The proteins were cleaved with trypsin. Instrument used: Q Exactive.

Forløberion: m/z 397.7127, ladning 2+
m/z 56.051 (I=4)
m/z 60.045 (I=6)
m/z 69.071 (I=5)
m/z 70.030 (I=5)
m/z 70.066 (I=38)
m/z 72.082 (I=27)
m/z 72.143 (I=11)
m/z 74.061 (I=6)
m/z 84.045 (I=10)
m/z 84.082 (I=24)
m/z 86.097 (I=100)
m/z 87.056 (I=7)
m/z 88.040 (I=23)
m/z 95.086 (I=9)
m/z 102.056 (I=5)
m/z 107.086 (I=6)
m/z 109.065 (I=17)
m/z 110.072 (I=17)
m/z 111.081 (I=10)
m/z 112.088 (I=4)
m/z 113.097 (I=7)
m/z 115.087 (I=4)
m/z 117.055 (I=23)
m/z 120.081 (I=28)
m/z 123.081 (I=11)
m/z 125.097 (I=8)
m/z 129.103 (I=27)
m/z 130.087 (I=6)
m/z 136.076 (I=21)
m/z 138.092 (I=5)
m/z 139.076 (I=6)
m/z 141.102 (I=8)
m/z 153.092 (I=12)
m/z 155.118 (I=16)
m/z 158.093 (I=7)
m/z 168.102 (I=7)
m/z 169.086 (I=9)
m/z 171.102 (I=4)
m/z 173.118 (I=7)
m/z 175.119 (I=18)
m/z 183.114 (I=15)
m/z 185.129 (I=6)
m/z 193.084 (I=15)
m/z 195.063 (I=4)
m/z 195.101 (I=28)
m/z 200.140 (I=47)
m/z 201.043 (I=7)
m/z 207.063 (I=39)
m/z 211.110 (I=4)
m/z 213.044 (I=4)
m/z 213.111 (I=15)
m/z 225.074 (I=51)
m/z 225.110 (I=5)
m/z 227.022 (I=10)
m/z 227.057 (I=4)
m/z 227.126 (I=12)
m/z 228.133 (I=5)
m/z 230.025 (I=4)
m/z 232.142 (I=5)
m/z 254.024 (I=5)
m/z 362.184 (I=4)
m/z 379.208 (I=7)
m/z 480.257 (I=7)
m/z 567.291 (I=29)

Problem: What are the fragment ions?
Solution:
y1 175.119
y2 232.142
y3 379.208
y4 480.257
y5 567.291
b2 228.133
y1-NH3 158.093
y3-NH3 362.184
b2-NH3 211.110
a1 87.056
a2 200.140
imm. S 60.045
imm. T 74.061
imm. L/I 86.097
imm. R-NH3 112.088
imm. F 120.081

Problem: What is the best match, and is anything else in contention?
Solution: NLSTFGR
Posterior probability: 0.98

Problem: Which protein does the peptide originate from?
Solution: TniQ domain-containing protein (NITMOv2_0117, A0A0K2G7H6), residues 56 to 62.

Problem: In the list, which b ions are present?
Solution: b2.

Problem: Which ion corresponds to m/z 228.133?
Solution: The ion b2 accounts for m/z 228.133: the first 2 residues (NL), charge 1+.